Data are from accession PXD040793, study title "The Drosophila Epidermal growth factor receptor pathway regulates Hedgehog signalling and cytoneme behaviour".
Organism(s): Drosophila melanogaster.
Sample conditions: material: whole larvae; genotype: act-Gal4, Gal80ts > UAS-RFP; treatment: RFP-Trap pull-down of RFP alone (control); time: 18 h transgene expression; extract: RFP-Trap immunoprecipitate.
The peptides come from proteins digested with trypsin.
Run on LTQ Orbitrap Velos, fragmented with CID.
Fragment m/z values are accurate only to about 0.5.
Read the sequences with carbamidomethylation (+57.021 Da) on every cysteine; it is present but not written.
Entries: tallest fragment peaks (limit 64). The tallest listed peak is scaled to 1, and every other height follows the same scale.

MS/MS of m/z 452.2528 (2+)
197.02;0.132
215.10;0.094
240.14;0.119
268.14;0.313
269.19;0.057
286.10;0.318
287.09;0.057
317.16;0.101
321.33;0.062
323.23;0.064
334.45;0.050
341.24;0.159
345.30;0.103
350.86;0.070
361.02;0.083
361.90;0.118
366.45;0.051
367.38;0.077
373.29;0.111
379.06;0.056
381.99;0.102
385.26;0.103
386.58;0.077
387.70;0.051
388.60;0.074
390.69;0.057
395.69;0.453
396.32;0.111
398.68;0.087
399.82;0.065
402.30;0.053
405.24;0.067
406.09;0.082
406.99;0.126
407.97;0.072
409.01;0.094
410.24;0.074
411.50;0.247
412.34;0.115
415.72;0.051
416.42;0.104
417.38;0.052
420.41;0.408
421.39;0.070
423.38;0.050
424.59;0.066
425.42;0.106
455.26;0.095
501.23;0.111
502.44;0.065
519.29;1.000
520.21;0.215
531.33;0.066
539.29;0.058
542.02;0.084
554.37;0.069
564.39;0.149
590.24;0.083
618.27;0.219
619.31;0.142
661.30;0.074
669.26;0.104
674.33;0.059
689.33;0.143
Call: (ac)-ATAVPM(ox)KK 0.98
Calculated mass: 902.4895 Da; Precursor error: +1.7 ppm; Share of listed intensity explained: 40%; Backbone bonds with an ion: 4 of 7; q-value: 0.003; Protein: Signal recognition particle 19 kDa protein (Srp19, P49963); Residues: 2-9; Observed mass: 902.491 Da
Assignments:
519.29	y4+
395.69	y7++
286.10	b3+
268.14	b3-H2O+
618.27	y5+
520.21	y4+ isotope
689.33	y6+
197.02	b2-H2O+
385.26	b4+
345.30	y6++
215.10	b2+
405.24	y3-NH3+